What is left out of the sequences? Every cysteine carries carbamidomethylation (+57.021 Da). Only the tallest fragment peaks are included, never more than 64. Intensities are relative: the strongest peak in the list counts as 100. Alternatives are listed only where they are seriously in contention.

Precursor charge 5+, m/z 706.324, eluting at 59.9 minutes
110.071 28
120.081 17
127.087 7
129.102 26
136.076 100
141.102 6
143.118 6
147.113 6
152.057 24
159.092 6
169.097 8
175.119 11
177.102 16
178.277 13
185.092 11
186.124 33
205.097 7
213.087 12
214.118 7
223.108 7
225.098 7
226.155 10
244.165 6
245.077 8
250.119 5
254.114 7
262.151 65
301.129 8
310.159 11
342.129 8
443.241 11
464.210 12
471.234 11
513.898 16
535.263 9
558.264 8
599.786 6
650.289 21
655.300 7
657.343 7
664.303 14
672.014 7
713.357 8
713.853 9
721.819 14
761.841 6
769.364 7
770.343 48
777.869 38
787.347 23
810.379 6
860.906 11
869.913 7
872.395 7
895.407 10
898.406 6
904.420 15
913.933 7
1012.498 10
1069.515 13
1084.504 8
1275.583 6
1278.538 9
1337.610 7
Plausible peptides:
1. GLYHSVEWRPAEEPSSYPDEEGPKHWSDSR [99%]
PTMs: none
Chemical formula: C156H219N43O52
Theoretical neutral mass: 3526.5814 Da
Explained intensity: 70%
Bond coverage: 17 of 29
Protein: Procollagen galactosyltransferase 1 (Colgalt1, Q8K297)
Residues: 105-134
Taxon: Mus musculus
Fragment matches:
110.071 28 imm(H)
120.081 17 ?
127.087 7 ?
129.102 26 ?
136.076 100 imm(Y)
141.102 6 int(PA-CO)
143.118 6 a2
147.113 6 ?
152.057 24 ?
159.092 6 imm(W)
169.097 8 int(PA)
175.119 11 y1
177.102 16 ?
178.277 13 ?
185.092 11 int(PS)
186.124 33 ?
205.097 7 ?
213.087 12 int(PD)
214.118 7 ?
223.108 7 ?
225.098 7 int(HS)
226.155 10 int(PK)
244.165 6 ?
245.077 8 int(DE)
250.119 5 ?
254.114 7 ?
262.151 65 y2
301.129 8 int(YH)
310.159 11 ?
342.129 8 int(PDE)
443.241 11 a4
464.210 12 y4
471.234 11 b4
513.898 16 y13 3+
535.263 9 y9 2+
558.264 8 b5
599.786 6 y10 2+
650.289 21 y5
655.300 7 y11-H2O 2+
657.343 7 b6
664.303 14 y11 2+
672.014 7 ?
713.357 8 b12 2+
713.853 9 b12 2+ iso1
721.819 14 y12 2+
761.841 6 ?
769.364 7 b13-NH3 2+
770.343 48 y13 2+
777.869 38 b13 2+
787.347 23 y6
810.379 6 ?
860.906 11 b15-H2O 2+
869.913 7 b15 2+
872.395 7 ?
895.407 10 ?
898.406 6 y7-NH3
904.420 15 b16-H2O 2+
913.933 7 ?
1012.498 10 y8
1069.515 13 y9
1084.504 8 ?
1275.583 6 ?
1278.538 9 ?
1337.610 7 ?

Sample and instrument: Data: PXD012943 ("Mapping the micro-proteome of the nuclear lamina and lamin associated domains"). Organism(s): Mus musculus. Protein cleavage by trypsin. The peptide ions were fragmented by HCD; the mass spectrometer was LTQ Orbitrap.